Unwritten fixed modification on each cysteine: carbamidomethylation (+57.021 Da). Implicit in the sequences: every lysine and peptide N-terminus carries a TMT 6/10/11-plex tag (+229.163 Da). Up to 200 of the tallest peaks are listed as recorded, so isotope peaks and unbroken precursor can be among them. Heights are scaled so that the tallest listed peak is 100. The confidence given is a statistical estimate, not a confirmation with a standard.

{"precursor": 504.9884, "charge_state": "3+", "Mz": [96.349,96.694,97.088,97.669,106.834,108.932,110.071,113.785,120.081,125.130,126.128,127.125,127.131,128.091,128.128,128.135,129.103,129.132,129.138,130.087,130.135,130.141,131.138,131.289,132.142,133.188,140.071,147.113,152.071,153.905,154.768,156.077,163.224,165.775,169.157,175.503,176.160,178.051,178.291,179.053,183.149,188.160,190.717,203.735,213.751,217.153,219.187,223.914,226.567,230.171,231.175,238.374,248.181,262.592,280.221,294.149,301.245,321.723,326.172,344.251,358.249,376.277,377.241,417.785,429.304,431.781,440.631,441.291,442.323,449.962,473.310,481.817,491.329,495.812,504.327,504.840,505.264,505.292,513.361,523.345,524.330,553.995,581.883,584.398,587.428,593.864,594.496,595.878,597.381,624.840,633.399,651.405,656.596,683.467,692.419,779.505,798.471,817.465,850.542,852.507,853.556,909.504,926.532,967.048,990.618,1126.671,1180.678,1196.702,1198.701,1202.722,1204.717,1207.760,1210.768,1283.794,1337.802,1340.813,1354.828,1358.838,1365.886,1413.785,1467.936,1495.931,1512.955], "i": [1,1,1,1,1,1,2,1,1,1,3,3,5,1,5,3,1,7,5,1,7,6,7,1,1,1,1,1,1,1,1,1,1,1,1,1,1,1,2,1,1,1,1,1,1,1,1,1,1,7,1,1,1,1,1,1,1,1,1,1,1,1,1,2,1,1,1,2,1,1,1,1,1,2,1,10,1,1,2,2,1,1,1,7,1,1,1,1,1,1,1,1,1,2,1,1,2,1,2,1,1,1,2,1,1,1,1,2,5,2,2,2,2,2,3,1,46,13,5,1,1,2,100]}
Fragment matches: 376.277 (y1); 523.345 (y2); 651.405 (y3); 926.532 (y6); 587.428 (b1); 431.781 (b4(2+)); 990.618 (b5); 495.812 (b5(2+)); 909.504 (y6-NH3); 1512.955 (precursor); 120.081 (imm(F)); 230.171 (tag ion); 126.128 (reporter ion); 127.125 (reporter ion); 127.131 (reporter ion); 128.128 (reporter ion); 128.135 (reporter ion); 129.132 (reporter ion); 129.138 (reporter ion); 130.135 (reporter ion); 130.141 (reporter ion); 131.138 (reporter ion); 132.142 (reporter ion 13C); 231.175 (tag ion 13C)
Match: KFGAQFK
Confidence in the match: 0.90
Next best: none
Modified residues: only the fixed ones
Precursor mass error: +0.1 ppm
Matched intensity: 52%
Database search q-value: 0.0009
Species: Mus musculus
Order taken from the database: F2-A4

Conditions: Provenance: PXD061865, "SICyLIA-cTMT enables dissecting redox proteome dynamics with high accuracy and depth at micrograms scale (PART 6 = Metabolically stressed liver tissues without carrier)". Taxon: Mus musculus. The sample: strain: C57BL/6J background; material: liver; tmt channels: wild type and ob/ob mouse livers. Protein digestion was performed with trypsin. Spectra from Orbitrap Fusion Lumos. Where isotope peaks gave a fragment's charge, it was converted to its singly charged m/z.